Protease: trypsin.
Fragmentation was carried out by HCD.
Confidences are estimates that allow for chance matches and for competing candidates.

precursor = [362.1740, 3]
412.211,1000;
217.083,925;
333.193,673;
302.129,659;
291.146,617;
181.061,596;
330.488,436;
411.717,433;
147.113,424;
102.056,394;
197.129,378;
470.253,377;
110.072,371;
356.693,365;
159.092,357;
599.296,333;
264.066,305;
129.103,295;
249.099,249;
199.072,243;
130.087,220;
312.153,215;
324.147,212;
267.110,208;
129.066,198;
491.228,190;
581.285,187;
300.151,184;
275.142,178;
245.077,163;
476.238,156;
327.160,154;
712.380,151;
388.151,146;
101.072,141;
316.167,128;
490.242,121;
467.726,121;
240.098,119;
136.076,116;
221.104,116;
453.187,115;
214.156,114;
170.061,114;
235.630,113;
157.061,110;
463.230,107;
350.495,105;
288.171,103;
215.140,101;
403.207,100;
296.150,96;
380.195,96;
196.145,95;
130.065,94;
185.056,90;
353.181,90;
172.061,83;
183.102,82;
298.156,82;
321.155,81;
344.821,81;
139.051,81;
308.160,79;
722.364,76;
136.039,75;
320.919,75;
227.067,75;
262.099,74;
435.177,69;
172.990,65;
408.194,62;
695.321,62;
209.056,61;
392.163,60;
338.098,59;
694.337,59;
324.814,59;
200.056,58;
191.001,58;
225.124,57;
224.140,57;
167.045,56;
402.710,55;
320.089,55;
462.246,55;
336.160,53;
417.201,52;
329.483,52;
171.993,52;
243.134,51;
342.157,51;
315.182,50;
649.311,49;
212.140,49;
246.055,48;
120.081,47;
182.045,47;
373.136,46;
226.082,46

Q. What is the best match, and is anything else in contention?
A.
* DEQIEHWK (99%)

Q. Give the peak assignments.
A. 101.072 is Q immonium, 102.056 is E immonium, 110.072 is H immonium, 129.103 is y1-H2O+, 130.087 is y1-NH3+, 147.113 is y1+, 159.092 is W immonium, 215.140 is internal-IE-CO, 217.083 is a2+, 225.124 is internal-IE-H2O, 227.067 is b2-H2O+, 235.630 is y3++, 243.134 is internal-IE, 245.077 is b2+, 249.099 is internal-EH-H2O, 267.110 is internal-EH, 291.146 is y4-H2O++, 296.150 is internal-HW-CO, 300.151 is y4++, 315.182 is y2-H2O+, 316.167 is y2-NH3+, 324.147 is internal-HW, 333.193 is y2+, 356.693 is y5++, 373.136 is b3+, 380.195 is internal-IEH, 411.717 is y6-H2O++, 412.211 is y6-NH3++, 435.177 is internal-EHW-H2O, 453.187 is internal-EHW, 470.253 is y3+, 476.238 is y7-H2O++, 581.285 is y4-H2O+, 599.296 is y4+, 712.380 is y5+

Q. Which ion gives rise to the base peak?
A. What appears at m/z 412.211 is y6-NH3++, namely the last 6 residues (QIEHWK), charge 2+ after loss of ammonia.

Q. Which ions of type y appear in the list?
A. y1, y2, y3, y4 and y5.

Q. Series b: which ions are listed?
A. b2 and b3.

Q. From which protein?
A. Lysine-specific histone demethylase 1A (KDM1A, O60341), residues 425 to 432.